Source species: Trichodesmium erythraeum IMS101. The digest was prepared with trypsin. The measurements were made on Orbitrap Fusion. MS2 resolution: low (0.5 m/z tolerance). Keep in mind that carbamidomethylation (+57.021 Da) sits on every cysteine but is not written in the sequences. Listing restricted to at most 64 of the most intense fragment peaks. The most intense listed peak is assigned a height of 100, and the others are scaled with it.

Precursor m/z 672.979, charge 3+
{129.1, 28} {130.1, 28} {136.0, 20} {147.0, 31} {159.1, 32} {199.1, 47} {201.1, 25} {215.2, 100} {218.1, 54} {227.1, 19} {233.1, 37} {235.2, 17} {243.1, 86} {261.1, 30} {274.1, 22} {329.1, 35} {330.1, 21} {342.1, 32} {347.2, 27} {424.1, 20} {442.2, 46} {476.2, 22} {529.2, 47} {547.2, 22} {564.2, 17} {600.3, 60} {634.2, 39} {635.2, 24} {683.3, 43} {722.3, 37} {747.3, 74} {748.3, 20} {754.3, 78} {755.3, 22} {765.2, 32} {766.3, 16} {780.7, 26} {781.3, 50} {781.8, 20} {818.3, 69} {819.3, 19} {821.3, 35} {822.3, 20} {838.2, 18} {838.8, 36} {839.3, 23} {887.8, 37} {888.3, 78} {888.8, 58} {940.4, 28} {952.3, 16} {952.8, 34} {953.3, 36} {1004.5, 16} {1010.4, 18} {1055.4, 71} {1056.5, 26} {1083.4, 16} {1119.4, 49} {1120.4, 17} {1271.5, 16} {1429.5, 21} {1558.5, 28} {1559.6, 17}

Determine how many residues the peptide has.
17 residues in total.

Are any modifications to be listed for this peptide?
No, nothing to report.

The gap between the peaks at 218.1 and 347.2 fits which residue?
The peaks are 129.1 apart, matching glutamate (E) with residue mass 129.0.

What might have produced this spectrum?
IEVDTERDFFMSAEEAK
Reliability: 0.99

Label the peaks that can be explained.
129.1 [y1-18] | 130.1 [y1-17] | 147.0 [y1] | 201.1 [y2-17] | 215.2 [a2] | 218.1 [y2] | 243.1 [b2] | 274.1 [y5(2+)] | 342.1 [b3] | 347.2 [y3] | 476.2 [y4] | 547.2 [y5] | 634.2 [y6] | 683.3 [b11-18(2+)] | 765.2 [y7] | 766.3 [y7 M+1] | 781.3 [y13(2+)] | 838.8 [y14(2+)] | 888.3 [y15(2+)] | 940.4 [b8-18] | 952.8 [y16(2+)]

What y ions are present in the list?
y1, y2, y3, y4, y5, y6, y7, y13, y14, y15 and y16.